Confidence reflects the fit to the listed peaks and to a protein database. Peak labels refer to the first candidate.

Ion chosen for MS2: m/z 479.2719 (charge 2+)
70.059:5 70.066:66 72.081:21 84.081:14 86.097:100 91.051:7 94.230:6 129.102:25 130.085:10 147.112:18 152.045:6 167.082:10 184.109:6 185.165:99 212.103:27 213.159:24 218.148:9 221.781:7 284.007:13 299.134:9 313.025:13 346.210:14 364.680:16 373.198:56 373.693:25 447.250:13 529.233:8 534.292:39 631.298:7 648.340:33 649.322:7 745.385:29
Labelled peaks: y_1 147.11, y_2 218.15, y_4 346.21, y_5 447.25, y_6 534.29, y_7 648.34, y_8 745.39, y_8 2+ 373.20, b_2 213.16, y_1-H2O 129.10, y_1-NH3 130.09, y_7-NH3 631.30, y_8-NH3 2+ 364.68, a_2 185.17, int PN-CO 184.11, int PN 212.10, int PNS 299.13, imm P 70.07, imm V 72.08, imm K-NH3 84.08, imm L/I 86.10
Candidate: IVPNSTGAAK
Match confidence: 99%
Modified residues: none
Molecular formula: C41H72N12O14
Share of listed intensity explained: 86%
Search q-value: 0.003
Organism: Streptococcus pneumoniae
Precursor neutral mass: 956.529 Da
Specificity: one end was not made by the enzyme

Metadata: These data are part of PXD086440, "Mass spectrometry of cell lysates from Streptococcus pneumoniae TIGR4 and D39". Organisms in this study: Streptococcus pneumoniae TIGR4 and Streptococcus pneumoniae D39. Digestion protease: trypsin. Fragment spectra were generated by HCD and measured on Q Exactive HF.